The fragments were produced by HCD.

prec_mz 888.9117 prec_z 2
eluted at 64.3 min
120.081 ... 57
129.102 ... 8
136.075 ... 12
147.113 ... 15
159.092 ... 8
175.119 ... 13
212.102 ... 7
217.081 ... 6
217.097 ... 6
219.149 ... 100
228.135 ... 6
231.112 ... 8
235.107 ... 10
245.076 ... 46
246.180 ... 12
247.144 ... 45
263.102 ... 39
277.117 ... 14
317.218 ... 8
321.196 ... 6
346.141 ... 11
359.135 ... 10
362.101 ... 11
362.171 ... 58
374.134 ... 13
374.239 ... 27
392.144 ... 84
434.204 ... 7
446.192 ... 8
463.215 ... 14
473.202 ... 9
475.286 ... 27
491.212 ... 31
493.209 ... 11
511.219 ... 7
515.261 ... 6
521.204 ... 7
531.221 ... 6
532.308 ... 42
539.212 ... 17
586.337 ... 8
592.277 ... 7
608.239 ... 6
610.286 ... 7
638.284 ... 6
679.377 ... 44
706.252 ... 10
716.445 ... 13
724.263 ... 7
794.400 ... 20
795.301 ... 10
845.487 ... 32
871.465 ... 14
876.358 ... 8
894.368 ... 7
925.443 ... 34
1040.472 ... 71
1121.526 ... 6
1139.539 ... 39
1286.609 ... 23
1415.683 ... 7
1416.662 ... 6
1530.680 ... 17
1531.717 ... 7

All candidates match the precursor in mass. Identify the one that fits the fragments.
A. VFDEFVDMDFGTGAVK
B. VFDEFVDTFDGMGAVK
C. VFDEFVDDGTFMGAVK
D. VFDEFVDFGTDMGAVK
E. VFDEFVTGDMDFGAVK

Answer A: VFDEFVDMDFGTGAVK. Compare the matched b and y ions: 17 for A, 13 for B, 13 for C, 13 for D and 12 for E.

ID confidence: 99%
Fragment ions:
mz,ion
120.081,Imm-F
129.102,y1-H2O
147.113,y1
217.081,internal DE-CO
219.149,a2
228.135,internal GAV
235.107,internal FD-CO
245.076,internal DE
246.180,y2
247.144,b2
263.102,internal FD
277.117,internal EF
317.218,y3
346.141,internal VDM
362.101,internal DMD
362.171,b3
374.134,internal FDE-H2O
374.239,y4
392.144,internal FDE
463.215,a4
473.202,b4-H2O
475.286,y5
491.212,b4
493.209,internal FVDM
532.308,y6
539.212,internal FDEF
610.286,a5
638.284,b5
679.377,y7
794.400,y8
925.443,y9
1040.472,y10
1121.526,y11-H2O
1139.539,y11
1286.609,y12
1530.680,y14